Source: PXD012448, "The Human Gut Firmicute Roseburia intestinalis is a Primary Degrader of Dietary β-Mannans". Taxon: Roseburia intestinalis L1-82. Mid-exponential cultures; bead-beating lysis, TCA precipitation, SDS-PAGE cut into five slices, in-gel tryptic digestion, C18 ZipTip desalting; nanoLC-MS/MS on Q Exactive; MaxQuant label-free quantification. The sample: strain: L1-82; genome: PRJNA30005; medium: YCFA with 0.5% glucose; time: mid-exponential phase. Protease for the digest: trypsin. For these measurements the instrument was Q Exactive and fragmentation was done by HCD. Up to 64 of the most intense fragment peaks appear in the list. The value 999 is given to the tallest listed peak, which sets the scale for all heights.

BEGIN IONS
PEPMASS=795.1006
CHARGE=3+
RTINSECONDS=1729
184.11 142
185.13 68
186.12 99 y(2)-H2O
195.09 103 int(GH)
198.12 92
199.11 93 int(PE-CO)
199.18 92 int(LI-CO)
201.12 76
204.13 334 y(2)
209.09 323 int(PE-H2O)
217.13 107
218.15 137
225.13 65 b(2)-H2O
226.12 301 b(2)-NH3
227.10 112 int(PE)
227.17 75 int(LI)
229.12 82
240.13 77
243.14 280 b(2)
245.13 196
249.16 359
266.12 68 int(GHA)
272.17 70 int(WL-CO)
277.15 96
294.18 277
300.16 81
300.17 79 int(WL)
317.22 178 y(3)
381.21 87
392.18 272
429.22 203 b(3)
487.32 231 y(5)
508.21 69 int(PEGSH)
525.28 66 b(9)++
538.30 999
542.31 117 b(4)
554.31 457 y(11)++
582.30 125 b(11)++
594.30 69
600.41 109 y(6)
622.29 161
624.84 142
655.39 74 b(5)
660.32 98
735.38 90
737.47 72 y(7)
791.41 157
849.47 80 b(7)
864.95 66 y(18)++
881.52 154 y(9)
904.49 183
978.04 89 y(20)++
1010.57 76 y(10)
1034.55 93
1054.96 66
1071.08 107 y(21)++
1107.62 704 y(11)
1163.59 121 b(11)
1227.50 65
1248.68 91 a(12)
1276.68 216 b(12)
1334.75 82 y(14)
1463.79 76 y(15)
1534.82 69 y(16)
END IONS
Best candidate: NKWLIGHAEGGLPEGSHIGLIGK (99%)
PTMs: none; Elemental formula: C108H171N31O30; Share of listed intensity explained: 57%; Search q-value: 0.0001; Source protein: DUF4867 domain-containing protein (RIL182_01264, C7GDQ8); Position in protein: 178-200; Species: Roseburia intestinalis; Observed mass: 2382.280 Da; Order taken from the database: N1-K2, G6-H7, G15-S16, G19-L20, G22-K23